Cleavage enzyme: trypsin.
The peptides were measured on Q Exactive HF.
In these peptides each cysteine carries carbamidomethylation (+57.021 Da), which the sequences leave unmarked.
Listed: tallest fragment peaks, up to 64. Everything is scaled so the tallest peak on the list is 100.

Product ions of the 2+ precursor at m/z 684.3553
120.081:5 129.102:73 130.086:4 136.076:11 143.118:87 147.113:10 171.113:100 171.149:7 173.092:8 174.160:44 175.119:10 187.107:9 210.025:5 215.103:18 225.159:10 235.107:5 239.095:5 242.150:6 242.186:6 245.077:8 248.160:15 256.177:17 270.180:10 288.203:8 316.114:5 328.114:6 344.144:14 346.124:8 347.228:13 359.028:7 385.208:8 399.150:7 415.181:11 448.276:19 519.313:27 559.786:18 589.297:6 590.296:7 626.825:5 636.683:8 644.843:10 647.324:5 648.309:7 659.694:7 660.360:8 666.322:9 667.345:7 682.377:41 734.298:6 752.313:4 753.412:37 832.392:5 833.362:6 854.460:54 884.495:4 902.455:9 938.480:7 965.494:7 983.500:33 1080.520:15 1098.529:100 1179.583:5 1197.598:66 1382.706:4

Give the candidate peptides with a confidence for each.
  AVVDETAYATVTK (prob. 99%)

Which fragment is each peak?
b2 at 171.113, y10 at 1098.529, a2 at 143.118, y1-H2O at 129.102, y11 at 1197.598, y8 at 854.460, y6 at 682.377, y7 at 753.412, y9 at 983.500, y5 at 519.313, y4 at 448.276, internal VD at 215.103, y10-H2O at 1080.520, y2 at 248.160, internal VDE at 344.144, y3 at 347.228, Imm-Y at 136.076, y1 at 147.113, b3 at 270.180, internal VD-CO at 187.107, internal DET at 346.124, b4 at 385.208, internal TA at 173.092, internal DE at 245.077, y9-H2O at 965.494, y11-H2O++ at 590.296, internal DET-H2O at 328.114, a3 at 242.186, y11-H2O at 1179.583, internal AY at 235.107, y1-NH3 at 130.086

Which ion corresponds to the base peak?
mz=171.113; ion=b2; description=the first 2 residues (AV), charge 1+

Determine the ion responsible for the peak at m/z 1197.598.
What appears at m/z 1197.598 is y11, namely the last 11 residues (VDETAYATVTK), charge 1+.

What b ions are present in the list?
b2, b3 and b4.

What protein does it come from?
Lipoprotein (JH395_07615, A0AAX1K6G8, Lactiplantibacillus plantarum), residues 147 to 159 (not unique: other genes encoding it, 2).